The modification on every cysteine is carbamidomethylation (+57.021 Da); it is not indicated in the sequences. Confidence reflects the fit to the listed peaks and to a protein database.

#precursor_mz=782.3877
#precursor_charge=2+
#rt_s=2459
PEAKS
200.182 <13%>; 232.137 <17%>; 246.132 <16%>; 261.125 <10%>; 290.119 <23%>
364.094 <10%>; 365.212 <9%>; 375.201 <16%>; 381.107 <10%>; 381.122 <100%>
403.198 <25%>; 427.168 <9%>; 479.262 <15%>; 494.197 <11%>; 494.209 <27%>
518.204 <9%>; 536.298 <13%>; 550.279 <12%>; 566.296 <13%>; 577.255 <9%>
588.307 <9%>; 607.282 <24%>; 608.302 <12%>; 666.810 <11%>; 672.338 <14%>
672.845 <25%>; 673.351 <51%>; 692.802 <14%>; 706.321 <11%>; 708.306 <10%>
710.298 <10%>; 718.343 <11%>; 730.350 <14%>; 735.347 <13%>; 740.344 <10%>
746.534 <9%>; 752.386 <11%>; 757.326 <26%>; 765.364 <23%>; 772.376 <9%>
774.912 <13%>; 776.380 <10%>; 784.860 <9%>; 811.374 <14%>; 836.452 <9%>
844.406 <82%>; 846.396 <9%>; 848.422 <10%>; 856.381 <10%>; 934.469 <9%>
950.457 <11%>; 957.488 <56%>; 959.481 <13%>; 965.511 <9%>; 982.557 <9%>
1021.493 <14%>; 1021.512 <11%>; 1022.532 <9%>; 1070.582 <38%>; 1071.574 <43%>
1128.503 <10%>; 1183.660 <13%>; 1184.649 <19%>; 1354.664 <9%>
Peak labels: 365.212 = y3, 381.122 = b3, 479.262 = y4, 494.209 = b4, 607.282 = b5, 672.338 = y11^2, 730.350 = y6, 844.406 = y7, 957.488 = y8, 1070.582 = y9, 1183.660 = y10
Best candidate: GYCLIINNHNFAK (99%)
Theoretical neutral mass: 1562.7664 Da
Precursor error: -3.5 ppm
Cleavages seen: 8 of 12
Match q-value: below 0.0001
Taxon: Homo sapiens
Residues whose order the peaks leave open: G1-Y2, N8-H9, F11-K13

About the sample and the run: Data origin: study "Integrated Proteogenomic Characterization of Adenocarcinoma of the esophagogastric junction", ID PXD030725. This one is from Homo sapiens. The protease used was trypsin. MS/MS acquired on autoflex.